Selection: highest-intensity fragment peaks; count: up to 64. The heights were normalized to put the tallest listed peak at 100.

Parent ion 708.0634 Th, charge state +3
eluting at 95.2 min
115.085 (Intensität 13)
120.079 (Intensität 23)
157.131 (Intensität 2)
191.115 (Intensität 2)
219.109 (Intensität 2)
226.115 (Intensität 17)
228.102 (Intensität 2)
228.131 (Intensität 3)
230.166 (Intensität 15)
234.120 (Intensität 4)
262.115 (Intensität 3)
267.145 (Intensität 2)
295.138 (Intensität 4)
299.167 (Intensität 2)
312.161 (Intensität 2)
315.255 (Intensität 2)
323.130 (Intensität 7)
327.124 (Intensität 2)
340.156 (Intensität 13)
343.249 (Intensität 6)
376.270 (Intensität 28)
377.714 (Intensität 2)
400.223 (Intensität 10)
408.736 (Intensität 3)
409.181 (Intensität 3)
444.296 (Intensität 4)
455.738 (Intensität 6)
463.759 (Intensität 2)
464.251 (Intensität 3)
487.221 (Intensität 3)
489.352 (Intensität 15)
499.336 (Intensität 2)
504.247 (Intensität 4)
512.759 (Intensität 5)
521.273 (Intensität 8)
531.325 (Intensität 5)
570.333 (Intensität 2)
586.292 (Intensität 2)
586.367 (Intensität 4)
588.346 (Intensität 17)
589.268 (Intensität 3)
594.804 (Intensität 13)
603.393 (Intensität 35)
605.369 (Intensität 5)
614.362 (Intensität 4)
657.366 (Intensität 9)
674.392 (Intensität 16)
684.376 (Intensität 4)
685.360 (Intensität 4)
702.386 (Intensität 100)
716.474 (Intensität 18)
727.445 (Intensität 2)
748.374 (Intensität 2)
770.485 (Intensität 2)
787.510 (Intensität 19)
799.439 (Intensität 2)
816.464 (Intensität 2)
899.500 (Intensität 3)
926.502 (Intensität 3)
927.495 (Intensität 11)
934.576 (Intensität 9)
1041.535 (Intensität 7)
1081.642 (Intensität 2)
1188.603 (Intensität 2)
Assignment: (tmt)-ITSGNPQNFFAINIK(tmt)
Estimated probability: 99%
PTMs: a TMT 6/10/11-plex tag on the N-terminus and a TMT 6/10/11-plex tag on K15
Formula: C92[13C]8H158N22[15N]2O26
Calculated monoisotopic mass: 2121.1988 Da
Error: -14.3 ppm
Share of listed intensity explained: 78%
Bond coverage: 14 of 14
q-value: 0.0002
Protein: Protocadherin Fat 3 (Fat3, Q8BNA6)
Protein's organism: Mus musculus
Precursor neutral mass: 2121.168 Da
Order taken from the database: none
Fragment ions:
115.085 (Intensität 13) [none]
120.079 (Intensität 23) [Imm-F]
157.131 (Intensität 2) [none]
191.115 (Intensität 2) [internal FA-CO]
219.109 (Intensität 2) [internal FA]
226.115 (Intensität 17) [internal PQ]
228.102 (Intensität 2) [none]
228.131 (Intensität 3) [internal IN]
230.166 (Intensität 15) [intact tag]
234.120 (Intensität 4) [internal NF-CO]
262.115 (Intensität 3) [internal NF]
267.145 (Intensität 2) [internal FF-CO]
295.138 (Intensität 4) [internal FF]
299.167 (Intensität 2) [internal AIN]
312.161 (Intensität 2) [none]
315.255 (Intensität 2) [a1]
323.130 (Intensität 7) [none]
327.124 (Intensität 2) [none]
340.156 (Intensität 13) [internal NPQ]
343.249 (Intensität 6) [b1]
376.270 (Intensität 28) [y1]
377.714 (Intensität 2) [none]
400.223 (Intensität 10) [none]
408.736 (Intensität 3) [none]
409.181 (Intensität 3) [internal NFF]
444.296 (Intensität 4) [b2]
455.738 (Intensität 6) [none]
463.759 (Intensität 2) [none]
464.251 (Intensität 3) [none]
487.221 (Intensität 3) [internal PQNF]
489.352 (Intensität 15) [y2]
499.336 (Intensität 2) [none]
504.247 (Intensität 4) [none]
512.759 (Intensität 5) [none]
521.273 (Intensität 8) [none]
531.325 (Intensität 5) [b3]
570.333 (Intensität 2) [b4-H2O]
586.292 (Intensität 2) [none]
586.367 (Intensität 4) [y3-NH3]
588.346 (Intensität 17) [b4]
589.268 (Intensität 3) [none]
594.804 (Intensität 13) [none]
603.393 (Intensität 35) [y3]
605.369 (Intensität 5) [none]
614.362 (Intensität 4) [none]
657.366 (Intensität 9) [none]
674.392 (Intensität 16) [a5]
684.376 (Intensität 4) [b5-H2O]
685.360 (Intensität 4) [b5-NH3]
702.386 (Intensität 100) [b5]
716.474 (Intensität 18) [y4]
727.445 (Intensität 2) [none]
748.374 (Intensität 2) [none]
770.485 (Intensität 2) [y5-NH3]
787.510 (Intensität 19) [y5]
799.439 (Intensität 2) [b6]
816.464 (Intensität 2) [none]
899.500 (Intensität 3) [a7]
926.502 (Intensität 3) [none]
927.495 (Intensität 11) [b7]
934.576 (Intensität 9) [y6]
1041.535 (Intensität 7) [b8]
1081.642 (Intensität 2) [y7]
1188.603 (Intensität 2) [b9]

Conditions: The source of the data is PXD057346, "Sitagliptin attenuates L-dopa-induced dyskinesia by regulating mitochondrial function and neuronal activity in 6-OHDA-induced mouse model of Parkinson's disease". The specimen is from Mus musculus. Sample details: run type: fraction series; material: striatum; mixed conditions: vehicle + L-dopa and sitagliptin + L-dopa; fraction: fraction 05. Cleavage enzyme: trypsin. Fragmentation by HCD; spectra measured on Orbitrap Exploris 240.